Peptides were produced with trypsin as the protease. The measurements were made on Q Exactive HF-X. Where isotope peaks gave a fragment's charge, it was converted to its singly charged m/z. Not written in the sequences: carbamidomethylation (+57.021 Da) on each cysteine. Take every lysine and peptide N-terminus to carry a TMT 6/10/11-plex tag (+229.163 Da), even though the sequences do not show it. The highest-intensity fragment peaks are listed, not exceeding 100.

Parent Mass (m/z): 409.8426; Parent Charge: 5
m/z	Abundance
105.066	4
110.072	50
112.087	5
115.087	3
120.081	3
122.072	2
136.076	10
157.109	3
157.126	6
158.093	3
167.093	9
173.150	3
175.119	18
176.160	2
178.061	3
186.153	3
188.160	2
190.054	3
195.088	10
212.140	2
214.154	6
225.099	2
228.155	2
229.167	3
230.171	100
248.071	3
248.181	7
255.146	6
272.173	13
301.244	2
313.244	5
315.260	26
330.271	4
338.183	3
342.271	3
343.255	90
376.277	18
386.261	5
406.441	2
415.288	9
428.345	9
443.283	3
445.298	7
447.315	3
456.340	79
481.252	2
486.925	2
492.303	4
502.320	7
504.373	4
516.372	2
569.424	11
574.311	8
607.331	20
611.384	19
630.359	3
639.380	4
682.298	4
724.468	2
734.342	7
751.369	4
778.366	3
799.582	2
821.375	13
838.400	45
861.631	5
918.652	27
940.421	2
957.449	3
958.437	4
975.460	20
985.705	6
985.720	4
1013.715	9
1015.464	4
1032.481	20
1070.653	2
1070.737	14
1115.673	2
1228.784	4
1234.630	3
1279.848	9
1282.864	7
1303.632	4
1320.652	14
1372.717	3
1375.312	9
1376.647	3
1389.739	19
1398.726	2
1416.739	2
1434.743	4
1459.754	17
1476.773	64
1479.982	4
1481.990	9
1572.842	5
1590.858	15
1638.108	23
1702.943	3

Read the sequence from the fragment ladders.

The precursor's neutral mass is 2044.177 Da, given m/z 409.8426 and charge 5+.

In the y series, reading runs from the C-terminus and begins at water plus a proton (19.018):
y1 175.119: +156.101 = R
y2 272.173: +97.054 = P
y ion 751.369: +479.196 = a stretch of undetermined residues
y ion 838.400: +87.031 = S
y ion 975.460: +137.060 = H
y ion 1032.481: +57.021 = G
y ion 1389.739: +357.258 = K(+229.16)
y ion 1476.773: +87.034 = S
y ion 1702.943: +226.170 = maybe L/I + L/I
MH+ - last y ion: 342.24 = L/I with the terminal +229.16

b series, N-terminal residue first, counted from a proton (1.007):
b1 343.255: +342.248 = L/I with the terminal +229.16
b2 456.340: +113.085 = L/I
b3 569.424: +113.084 = L/I
b5 1013.715: +444.291 = a gap consistent with K(+229.16) + S
b6 1070.737: +57.022 = G

That gives LLLSKGHS[gap 479.196]PR; these steps do not settle the rest. I and L are not distinguished.

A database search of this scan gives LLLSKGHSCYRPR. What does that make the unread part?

479.196 Da is C(+57.02)YR, whose residues add up to 479.195.
The peptide's calculated mass is 2044.177 Da.

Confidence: 99%
Fragment assignments: 110.07 = imm H, 112.09 = imm R-NH3, 136.08 = imm Y, 157.11 = y1-H2O, 158.09 = y1-NH3, 167.09 = internal GH-CO, 175.12 = y1, 195.09 = internal GH, 225.10 = internal HS, 230.17 = cleaved tag, 248.07 = internal SC, 255.15 = y2-NH3, 272.17 = y2, 315.26 = a1, 343.26 = b1, 406.44 = parent-NH3^5+, 415.29 = internal KG, 428.35 = a2, 445.30 = internal SK, 456.34 = b2, 502.32 = internal SKG, 569.42 = b3, 574.31 = y4-NH3, 639.38 = internal SKGH, 734.34 = y5-NH3, 751.37 = y5, 821.38 = y6-NH3, 838.40 = y6, 957.45 = y7-H2O, 958.44 = y7-NH3, 975.46 = y7, 985.72 = a5, 1013.72 = b5, 1015.46 = y8-NH3, 1032.48 = y8, 1070.74 = b6, 1372.72 = y9-NH3, 1389.74 = y9, 1459.75 = y10-NH3, 1476.77 = y10, 1572.84 = y11-NH3, 1702.94 = y12